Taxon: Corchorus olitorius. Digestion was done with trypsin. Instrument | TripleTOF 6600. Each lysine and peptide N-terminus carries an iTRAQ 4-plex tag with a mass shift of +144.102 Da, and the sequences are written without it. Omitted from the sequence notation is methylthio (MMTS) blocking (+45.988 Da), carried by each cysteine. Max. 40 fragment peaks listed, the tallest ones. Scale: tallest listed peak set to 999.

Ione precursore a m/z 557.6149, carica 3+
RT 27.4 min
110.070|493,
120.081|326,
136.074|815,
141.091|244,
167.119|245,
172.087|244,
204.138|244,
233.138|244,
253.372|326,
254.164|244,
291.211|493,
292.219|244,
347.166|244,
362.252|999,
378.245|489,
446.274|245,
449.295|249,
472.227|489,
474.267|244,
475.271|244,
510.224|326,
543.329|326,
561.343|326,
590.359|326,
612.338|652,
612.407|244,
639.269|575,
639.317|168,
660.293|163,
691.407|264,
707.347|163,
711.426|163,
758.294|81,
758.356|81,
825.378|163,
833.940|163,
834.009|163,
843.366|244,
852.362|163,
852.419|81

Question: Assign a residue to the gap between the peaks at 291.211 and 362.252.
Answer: The gap comes to 71.041. The residue that fits is alanine (A), residue mass 71.037.

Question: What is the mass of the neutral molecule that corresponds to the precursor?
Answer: The expression (m/z − 1.00728) × 3 evaluates to 1669.823 Da.

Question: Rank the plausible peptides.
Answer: SDYEFGHTLDAK
Est. probability: 99%
Runners-up: none

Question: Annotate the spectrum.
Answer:
ion	m/z
y1	291.211
y2	362.252
y4	590.359
y5	691.407
b2	347.166
b3	510.224
b4	639.269
b6	843.366
immonium H	110.070
immonium F	120.081
immonium Y	136.074

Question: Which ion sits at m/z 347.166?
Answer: Peak m/z 347.166 -> b2: the first 2 residues (SD), charge 1+.

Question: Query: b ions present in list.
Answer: b2, b3, b4 and b6.